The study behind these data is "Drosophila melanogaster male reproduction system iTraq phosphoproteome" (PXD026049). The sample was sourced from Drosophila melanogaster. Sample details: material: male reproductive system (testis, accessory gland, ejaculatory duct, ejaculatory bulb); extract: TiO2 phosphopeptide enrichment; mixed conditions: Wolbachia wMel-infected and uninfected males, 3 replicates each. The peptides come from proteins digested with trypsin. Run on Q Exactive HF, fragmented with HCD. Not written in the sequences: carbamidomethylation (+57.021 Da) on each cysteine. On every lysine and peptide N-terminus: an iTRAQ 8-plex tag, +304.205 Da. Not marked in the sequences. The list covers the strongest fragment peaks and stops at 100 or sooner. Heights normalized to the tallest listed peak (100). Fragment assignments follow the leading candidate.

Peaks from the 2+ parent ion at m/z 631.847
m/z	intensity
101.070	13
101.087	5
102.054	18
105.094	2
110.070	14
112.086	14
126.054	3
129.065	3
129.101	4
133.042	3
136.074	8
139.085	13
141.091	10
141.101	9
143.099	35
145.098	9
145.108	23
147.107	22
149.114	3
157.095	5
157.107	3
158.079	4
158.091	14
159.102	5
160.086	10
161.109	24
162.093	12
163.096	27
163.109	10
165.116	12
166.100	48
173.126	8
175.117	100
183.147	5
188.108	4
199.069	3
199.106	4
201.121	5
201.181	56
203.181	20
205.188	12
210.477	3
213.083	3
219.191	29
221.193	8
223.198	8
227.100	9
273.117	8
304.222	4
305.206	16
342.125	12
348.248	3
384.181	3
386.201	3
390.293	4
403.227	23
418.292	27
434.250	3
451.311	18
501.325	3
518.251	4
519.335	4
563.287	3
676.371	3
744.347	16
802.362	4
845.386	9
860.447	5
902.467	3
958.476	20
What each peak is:
102.054: imm. E
112.086: imm. R-NH3
157.107: y_1-H2O
158.091: y_1-NH3
175.117: y_1
273.117: y_2-NH3
342.125: int(PED)
386.201: y_3-NH3
390.293: a_1
403.227: y_3
418.292: b_1
501.325: b_2-H2O
518.251: y_4
519.335: b_2
744.347: y_6
845.386: y_7
860.447: b_5
Top hit: LTPEDIDR, 98%
PTMs: only the fixed ones
Molecular formula: C47[13C]7H91N14[15N]O19
Share of listed intensity explained: 31%
Stretches of unproven order: P3-E4, I6-D7